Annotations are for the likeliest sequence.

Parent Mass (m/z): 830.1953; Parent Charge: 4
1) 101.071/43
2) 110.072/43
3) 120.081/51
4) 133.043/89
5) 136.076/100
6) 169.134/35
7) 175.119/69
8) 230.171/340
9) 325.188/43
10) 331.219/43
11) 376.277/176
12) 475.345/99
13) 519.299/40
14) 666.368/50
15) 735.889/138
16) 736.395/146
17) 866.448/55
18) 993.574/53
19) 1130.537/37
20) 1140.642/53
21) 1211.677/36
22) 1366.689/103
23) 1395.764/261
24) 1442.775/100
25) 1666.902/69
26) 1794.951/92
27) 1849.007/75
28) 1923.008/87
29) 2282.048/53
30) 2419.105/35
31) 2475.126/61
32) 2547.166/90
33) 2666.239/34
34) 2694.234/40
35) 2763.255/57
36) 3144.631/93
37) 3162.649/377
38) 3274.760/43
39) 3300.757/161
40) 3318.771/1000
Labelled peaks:
  101.071 imm Q
  120.081 imm F
  133.043 imm C(cam)
  175.119 y1
  230.171 intact tag
  325.188 int. PVQ
  331.219 b1
  519.299 b3
  666.368 b4
  735.889 b9 2+
  736.395 b9 2+ isotope
  866.448 b6
  993.574 y7
  1140.642 y8
  1211.677 y9
  1395.764 y11
  1666.902 b11
  1794.951 b12
  1923.008 b13
Best match: [+229.1629]-TTSFAESC[+57.0215]K[+229.1629]PVQQPSAFGSMK[+229.1629]VSR
Conf.: 99%
Modifications: a TMT 6/10/11-plex tag on the N-terminus, carbamidomethylation on C8, a TMT 6/10/11-plex tag on K9 and a TMT 6/10/11-plex tag on K21; Chemical formula: C136[13C]12H240N35[15N]3O43S2; Calculated monoisotopic mass: 3316.7517 Da; Neutral mass: 3316.752 Da

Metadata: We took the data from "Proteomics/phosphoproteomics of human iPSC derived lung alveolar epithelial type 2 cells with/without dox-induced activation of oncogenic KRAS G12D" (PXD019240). Organism of origin: Homo sapiens. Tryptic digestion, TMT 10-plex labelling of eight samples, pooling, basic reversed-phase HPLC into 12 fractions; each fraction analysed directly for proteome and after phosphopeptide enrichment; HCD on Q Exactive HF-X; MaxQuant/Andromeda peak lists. The sample: strain: iPSC line with NKX2-1 GFP and SFTPC tdTomato reporters; material: iPSC-derived alveolar epithelial type 2 cells; genotype: doxycycline-inducible KRAS G12D in AAVS1; extract: whole proteome; tmt mix: doxycycline vs vehicle. Proteins were subjected to digestion with trypsin. Acquisition instrument: Q Exactive HF-X. Multiply charged fragments may be listed at their singly charged m/z, since the data were charge-deconvoluted.